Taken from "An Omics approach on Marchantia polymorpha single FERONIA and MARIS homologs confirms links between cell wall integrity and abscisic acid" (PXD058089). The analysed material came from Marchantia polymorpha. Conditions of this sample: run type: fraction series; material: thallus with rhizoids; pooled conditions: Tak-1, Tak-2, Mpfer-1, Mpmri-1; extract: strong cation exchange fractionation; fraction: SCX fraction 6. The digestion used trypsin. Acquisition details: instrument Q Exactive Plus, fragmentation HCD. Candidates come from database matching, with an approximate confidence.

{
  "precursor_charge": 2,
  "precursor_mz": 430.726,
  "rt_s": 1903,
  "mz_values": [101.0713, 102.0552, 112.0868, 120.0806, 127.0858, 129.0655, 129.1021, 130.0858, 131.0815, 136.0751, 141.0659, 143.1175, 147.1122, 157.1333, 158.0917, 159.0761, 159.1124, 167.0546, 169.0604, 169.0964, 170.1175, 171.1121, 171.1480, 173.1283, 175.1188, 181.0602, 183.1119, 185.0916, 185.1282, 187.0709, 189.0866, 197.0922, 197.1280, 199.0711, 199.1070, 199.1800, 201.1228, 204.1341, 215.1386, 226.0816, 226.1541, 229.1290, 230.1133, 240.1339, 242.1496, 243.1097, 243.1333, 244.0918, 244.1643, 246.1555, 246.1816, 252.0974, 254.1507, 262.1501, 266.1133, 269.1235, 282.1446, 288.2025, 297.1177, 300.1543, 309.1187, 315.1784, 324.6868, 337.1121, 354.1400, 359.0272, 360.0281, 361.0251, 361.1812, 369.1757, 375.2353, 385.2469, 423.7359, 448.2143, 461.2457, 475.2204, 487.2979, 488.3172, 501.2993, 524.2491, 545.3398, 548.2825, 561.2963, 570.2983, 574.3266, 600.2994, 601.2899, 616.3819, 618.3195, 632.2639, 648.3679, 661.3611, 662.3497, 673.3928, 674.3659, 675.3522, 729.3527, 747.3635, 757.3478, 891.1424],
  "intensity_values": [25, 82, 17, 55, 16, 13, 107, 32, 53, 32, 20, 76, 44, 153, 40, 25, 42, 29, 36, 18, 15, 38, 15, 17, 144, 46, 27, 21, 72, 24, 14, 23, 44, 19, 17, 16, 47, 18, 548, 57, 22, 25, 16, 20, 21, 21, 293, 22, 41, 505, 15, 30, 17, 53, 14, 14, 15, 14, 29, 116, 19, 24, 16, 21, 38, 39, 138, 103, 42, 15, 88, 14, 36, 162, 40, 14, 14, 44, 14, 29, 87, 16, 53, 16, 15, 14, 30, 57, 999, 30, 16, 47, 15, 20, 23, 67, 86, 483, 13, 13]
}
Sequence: IEGLSDAR 0.75; LEGLSDAR 0.20
Mass alone cannot separate the I and L versions.
Precursor neutral mass: 859.437 Da
Ions assigned for the first candidate:
* 102.0552 = immonium E
* 112.0868 = immonium R-NH3
* 143.1175 = GL-CO internal
* 158.0917 = y1-NH3
* 159.0761 = EG-CO internal
* 169.0604 = EG-H2O internal
* 171.1121 = GL internal
* 173.1283 = LS-CO internal
* 175.1188 = y1
* 183.1119 = LS-H2O internal
* 187.0709 = EG internal
* 201.1228 = LS internal
* 215.1386 = a2
* 229.1290 = y2-NH3
* 243.1333 = b2
* 246.1555 = y2
* 282.1446 = b3-H2O
* 300.1543 = b3
* 361.1812 = y3
* 448.2143 = y4
* 561.2963 = y5
* 601.2899 = y6-NH3
* 618.3195 = y6
* 729.3527 = y7-H2O
* 747.3635 = y7